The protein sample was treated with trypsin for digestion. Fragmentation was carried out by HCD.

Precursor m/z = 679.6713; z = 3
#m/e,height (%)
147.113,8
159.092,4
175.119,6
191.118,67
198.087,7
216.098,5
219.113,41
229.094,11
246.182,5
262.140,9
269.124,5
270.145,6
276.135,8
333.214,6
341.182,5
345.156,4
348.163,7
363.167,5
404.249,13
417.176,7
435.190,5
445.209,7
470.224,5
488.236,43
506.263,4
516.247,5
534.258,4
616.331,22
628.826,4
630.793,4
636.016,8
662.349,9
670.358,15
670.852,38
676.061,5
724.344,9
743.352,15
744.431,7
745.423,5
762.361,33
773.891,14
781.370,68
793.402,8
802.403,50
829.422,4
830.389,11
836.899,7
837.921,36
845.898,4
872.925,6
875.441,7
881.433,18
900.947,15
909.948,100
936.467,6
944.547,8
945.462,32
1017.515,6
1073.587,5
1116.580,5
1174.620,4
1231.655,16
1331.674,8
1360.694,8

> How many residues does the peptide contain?
The peptide is 19 residues long.

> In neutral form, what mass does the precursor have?
Using (m/z − 1.00728) × 3, the mass is 2035.992 Da.

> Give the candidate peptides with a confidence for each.
FAGSAGWEGTESLKKPEDK
Probability: 99%

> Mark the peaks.
ion	m/z
y1	147.113
imm W	159.092
a2	191.118
int(AGS-H2O)	198.087
int(AGS)	216.098
b2	219.113
y2	262.140
b3	276.135
b4-H2O	345.156
b4	363.167
y4-H2O	470.224
y4	488.236
y5	616.331
y6	744.431
y13 2+	773.891
y14-H2O 2+	793.402
y14 2+	802.403
y15 2+	837.921
y16-NH3 2+	872.925
y16 2+	881.433
y17-H2O 2+	900.947
y17 2+	909.948
y18-H2O 2+	936.467
y8	944.547
y18 2+	945.462
y9	1073.587
y11	1231.655
y12	1360.694

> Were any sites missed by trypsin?
1 left uncut: after K14.

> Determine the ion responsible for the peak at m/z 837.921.
m/z 837.921 is y15 2+: the last 15 residues (AGWEGTESLKKPEDK), charge 2+.